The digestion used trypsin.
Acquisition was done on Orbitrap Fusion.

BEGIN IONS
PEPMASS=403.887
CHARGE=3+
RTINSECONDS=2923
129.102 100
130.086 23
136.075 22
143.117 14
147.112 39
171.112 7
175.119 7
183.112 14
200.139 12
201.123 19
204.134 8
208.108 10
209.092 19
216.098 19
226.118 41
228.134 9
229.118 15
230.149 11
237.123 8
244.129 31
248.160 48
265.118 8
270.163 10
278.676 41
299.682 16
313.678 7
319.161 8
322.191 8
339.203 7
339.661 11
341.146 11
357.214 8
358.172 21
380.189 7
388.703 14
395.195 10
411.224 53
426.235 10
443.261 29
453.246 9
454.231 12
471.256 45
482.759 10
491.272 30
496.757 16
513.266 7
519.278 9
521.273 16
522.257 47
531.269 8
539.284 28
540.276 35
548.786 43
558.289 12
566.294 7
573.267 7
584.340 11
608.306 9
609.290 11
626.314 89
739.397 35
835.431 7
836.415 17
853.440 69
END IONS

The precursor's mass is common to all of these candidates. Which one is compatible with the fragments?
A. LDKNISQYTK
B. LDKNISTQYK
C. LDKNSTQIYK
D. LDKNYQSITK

A, namely LDKNISQYTK. Matched b and y ions: 13 for A, 11 for B, 9 for C and 9 for D.

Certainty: near certain
Ions assigned: {"129.10": "y1-H2O+", "130.09": "y1-NH3+", "136.08": "immonium Y", "147.11": "y1+", "200.14": "int NI-CO", "201.12": "a2+", "216.10": "int SQ", "228.13": "int NI", "229.12": "b2+", "230.15": "y2-H2O+", "237.12": "int YT-CO", "244.13": "int DK", "248.16": "y2+", "265.12": "int YT", "339.20": "b3-H2O+", "357.21": "b3+", "358.17": "int DKN", "411.22": "y3+", "443.26": "a4+", "453.25": "b4-H2O+", "454.23": "b4-NH3+", "471.26": "b4+", "482.76": "y8-NH3++", "491.27": "y8++", "521.27": "y4-H2O+", "522.26": "y4-NH3+", "539.28": "y4+", "540.28": "y9-NH3++", "548.79": "y9++", "584.34": "b5+", "608.31": "y5-H2O+", "609.29": "y5-NH3+", "626.31": "y5+", "739.40": "y6+", "835.43": "y7-H2O+", "836.42": "y7-NH3+", "853.44": "y7+"}